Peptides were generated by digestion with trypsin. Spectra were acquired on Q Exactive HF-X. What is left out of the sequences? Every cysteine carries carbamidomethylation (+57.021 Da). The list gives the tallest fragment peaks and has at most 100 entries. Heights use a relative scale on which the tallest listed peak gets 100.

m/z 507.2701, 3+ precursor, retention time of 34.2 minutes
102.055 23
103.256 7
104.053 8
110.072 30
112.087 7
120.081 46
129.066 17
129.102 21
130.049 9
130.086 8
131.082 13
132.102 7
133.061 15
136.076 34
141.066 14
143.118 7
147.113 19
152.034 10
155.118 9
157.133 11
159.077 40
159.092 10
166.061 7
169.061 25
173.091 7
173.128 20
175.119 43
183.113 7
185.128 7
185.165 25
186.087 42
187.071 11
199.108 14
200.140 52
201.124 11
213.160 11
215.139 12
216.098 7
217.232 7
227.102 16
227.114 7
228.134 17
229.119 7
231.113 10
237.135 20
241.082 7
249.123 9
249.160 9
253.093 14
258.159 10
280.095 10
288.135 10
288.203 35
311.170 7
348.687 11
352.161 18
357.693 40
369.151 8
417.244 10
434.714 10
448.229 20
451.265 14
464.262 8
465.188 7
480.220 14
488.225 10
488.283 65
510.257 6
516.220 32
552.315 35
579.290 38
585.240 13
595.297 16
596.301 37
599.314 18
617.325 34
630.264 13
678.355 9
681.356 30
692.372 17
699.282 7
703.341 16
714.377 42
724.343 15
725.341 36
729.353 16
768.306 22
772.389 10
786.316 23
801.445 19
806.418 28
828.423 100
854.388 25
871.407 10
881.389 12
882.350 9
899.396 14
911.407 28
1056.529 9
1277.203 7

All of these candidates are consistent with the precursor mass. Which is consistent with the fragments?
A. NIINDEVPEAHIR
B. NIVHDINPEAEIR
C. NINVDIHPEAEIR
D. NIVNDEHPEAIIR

B, which is NIVHDINPEAEIR. b and y ions matched in the spectrum: 3 for A, 14 for B, 9 for C and 3 for D.

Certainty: 0.90
Peaks accounted for: imm(E) at 102.055, imm(H) at 110.072, imm(R-NH3) at 112.087, y1+ at 175.119, a2+ at 200.140, b2+ at 228.134, y2+ at 288.203, y6-H2O++ at 348.687, VHD internal at 352.161, y6++ at 357.693, y3+ at 417.244, b4+ at 464.262, HDIN internal at 480.220, y4+ at 488.283, b5+ at 579.290, y5-H2O+ at 599.314, y5+ at 617.325, b6+ at 692.372, y6+ at 714.377, b7+ at 806.418, y7+ at 828.423, y9+ at 1056.529